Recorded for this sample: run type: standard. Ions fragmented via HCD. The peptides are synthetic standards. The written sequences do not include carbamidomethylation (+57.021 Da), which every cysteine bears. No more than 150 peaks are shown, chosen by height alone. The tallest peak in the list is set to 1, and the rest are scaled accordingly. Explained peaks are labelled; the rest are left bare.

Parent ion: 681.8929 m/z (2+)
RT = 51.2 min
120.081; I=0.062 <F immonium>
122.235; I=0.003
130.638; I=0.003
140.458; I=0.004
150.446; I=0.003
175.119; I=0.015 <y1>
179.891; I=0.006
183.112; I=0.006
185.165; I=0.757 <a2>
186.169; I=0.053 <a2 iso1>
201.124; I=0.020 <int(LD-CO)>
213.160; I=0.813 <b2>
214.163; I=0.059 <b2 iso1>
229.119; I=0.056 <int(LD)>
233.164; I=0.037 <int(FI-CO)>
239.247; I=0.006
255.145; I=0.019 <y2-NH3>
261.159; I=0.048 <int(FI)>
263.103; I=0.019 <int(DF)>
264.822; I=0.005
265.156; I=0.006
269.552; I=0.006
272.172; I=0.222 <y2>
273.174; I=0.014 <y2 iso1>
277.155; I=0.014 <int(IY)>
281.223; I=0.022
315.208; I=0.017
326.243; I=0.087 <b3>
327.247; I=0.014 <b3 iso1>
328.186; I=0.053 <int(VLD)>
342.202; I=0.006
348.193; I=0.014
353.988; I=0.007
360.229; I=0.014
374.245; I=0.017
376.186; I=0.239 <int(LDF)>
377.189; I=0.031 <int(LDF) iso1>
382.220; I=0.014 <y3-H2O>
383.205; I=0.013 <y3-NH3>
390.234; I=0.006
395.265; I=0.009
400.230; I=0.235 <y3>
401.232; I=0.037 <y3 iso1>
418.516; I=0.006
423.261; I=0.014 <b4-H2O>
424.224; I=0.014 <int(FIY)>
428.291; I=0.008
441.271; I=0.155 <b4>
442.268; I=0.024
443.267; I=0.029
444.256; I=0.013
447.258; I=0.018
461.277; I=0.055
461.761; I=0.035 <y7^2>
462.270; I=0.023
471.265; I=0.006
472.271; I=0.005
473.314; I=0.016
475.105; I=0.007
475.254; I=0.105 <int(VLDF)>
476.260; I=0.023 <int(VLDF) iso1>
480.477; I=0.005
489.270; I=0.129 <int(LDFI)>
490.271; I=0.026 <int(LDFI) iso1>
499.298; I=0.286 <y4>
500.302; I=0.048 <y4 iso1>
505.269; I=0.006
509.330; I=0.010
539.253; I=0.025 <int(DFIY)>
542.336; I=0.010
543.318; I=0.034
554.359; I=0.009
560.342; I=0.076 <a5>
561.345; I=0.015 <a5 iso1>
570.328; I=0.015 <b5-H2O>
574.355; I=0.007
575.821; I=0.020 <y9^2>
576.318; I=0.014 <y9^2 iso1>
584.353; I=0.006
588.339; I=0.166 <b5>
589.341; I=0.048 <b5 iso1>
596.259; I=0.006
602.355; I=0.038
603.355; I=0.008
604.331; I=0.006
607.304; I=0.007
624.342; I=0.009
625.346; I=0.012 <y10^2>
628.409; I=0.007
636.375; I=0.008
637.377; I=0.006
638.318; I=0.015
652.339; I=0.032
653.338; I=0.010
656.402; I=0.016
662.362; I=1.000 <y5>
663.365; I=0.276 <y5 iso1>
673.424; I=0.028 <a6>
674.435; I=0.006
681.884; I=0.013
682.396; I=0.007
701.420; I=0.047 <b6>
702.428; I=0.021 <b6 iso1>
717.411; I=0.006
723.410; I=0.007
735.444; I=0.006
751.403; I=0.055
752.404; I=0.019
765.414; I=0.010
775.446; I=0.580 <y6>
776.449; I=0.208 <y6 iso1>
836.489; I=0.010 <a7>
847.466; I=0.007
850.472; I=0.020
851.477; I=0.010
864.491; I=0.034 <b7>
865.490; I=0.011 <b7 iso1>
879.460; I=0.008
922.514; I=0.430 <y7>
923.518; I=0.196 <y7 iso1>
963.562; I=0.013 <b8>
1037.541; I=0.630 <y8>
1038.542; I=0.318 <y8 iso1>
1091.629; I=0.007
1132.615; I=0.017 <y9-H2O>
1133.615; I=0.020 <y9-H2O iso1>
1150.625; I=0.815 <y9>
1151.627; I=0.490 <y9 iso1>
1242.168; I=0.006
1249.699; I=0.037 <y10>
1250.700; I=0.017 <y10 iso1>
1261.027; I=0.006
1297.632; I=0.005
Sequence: LVLDFIYVQPR [0.99]
Modified residues: none; Chemical formula: C66H103N15O16; Calculated mass: 1361.7707 Da; Precursor error: +0.4 ppm; Observed mass: 1361.771 Da; Order not shown by the fragments: none